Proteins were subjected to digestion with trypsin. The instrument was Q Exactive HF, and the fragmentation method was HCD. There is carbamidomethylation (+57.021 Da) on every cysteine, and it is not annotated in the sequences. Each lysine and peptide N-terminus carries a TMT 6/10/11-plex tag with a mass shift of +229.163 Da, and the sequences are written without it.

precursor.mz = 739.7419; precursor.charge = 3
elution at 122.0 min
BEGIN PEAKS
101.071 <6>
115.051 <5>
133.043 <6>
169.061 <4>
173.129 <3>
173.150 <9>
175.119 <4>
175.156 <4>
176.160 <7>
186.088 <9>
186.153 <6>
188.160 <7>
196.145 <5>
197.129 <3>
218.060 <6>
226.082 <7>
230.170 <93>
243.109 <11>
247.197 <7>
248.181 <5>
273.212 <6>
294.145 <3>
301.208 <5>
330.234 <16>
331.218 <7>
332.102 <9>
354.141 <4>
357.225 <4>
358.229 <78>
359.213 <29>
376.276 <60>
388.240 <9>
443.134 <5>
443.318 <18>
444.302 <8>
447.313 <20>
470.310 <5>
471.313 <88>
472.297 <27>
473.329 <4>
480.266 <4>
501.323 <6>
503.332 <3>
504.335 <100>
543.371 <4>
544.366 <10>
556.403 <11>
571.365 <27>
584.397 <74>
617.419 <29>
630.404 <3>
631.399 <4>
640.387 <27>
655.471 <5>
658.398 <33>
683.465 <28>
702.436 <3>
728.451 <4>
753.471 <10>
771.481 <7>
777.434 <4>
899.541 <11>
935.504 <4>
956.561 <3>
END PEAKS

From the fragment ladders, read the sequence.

Precursor m/z 739.7419 at 3+ works out to 2216.204 Da neutral mass.

y ladder as read from the C-terminus, with water plus a proton (19.018) as the base:
y1 376.276: +357.258 = K(+229.16)
y2 447.313: +71.037 = A
y3 504.335: +57.022 = G
y4 617.419: +113.084 = L/I
The gap from the last y ion to the whole peptide (MH+) is 1599.79, which corresponds to unidentified residues

Take a proton (1.007) as the start and read the b series from the N-terminus:
b1 359.213: +358.206 = E with the terminal +229.16
b2 472.297: +113.084 = L/I
b3 571.365: +99.068 = V
b4 658.398: +87.033 = S
b5 771.481: +113.083 = L/I
b6 899.541: +128.060 = Q
b7 956.561: +57.020 = G

Between the cleavages of b 956.561 and y 617.419, by the precursor mass: 644.24 = unidentified residues

That gives ELVSLQG[644.24]LGAK; these steps do not settle the rest. L stands for leucine or isoleucine, which have the same mass.

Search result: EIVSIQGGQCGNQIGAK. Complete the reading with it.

644.24 = GQC(+57.02)GNQ (calculated 644.234)
Total: 2216.199 Da calculated, 2216.204 Da from the precursor.

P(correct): 99%
Peak assignments:
imm(Q) 101.071
imm(C(cam)) 133.043
cleaved tag 230.170
internal QGG 243.109
a1 331.218
internal CGN 332.102
b1 359.213
y1 376.276
a2 444.302
y2 447.313
b2 472.297
y3 504.335
a3 543.371
b3 571.365
y4 617.419
a4 630.404
b4-H2O 640.387
b4 658.398
y5-NH3 728.451
b5-H2O 753.471
b5 771.481
b6 899.541
b7 956.561